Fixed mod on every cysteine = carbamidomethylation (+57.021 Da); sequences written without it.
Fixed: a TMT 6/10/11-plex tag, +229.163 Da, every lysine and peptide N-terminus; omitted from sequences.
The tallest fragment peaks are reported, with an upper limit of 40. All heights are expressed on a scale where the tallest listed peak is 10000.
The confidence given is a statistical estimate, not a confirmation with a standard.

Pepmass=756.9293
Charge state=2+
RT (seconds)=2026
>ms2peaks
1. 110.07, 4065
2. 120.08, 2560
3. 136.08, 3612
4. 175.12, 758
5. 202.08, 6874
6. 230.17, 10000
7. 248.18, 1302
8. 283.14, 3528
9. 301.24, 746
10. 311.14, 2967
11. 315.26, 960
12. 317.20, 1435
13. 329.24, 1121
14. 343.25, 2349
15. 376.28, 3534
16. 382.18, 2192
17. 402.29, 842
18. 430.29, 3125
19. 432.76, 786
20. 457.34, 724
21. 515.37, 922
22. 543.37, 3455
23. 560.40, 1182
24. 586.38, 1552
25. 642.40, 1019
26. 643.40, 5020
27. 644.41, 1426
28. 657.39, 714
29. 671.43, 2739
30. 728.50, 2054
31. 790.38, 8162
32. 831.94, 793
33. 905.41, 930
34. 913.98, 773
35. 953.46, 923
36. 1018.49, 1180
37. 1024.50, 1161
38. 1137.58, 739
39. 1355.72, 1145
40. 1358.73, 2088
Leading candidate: FCSISEAIK, tentative, 40%
Peaks accounted for:
- whole tag, 230.17
- y1+, 376.28
- y3-NH3+, 543.37
- y4-H2O+, 671.43
- F immonium, 120.08
- y3+, 560.40
- b7+, 1024.50
- b6+, 953.46
- b8+, 1137.58

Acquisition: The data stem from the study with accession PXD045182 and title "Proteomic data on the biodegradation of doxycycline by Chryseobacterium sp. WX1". The biological material was derived from Chryseobacterium sp. P567. Sample conditions: strain: WX1; material: cells; time: 24 h; medium: doxycycline degradation medium. Protein digestion was performed with trypsin. The measurements used Orbitrap Exploris 480 as the mass spectrometer and HCD for fragmentation.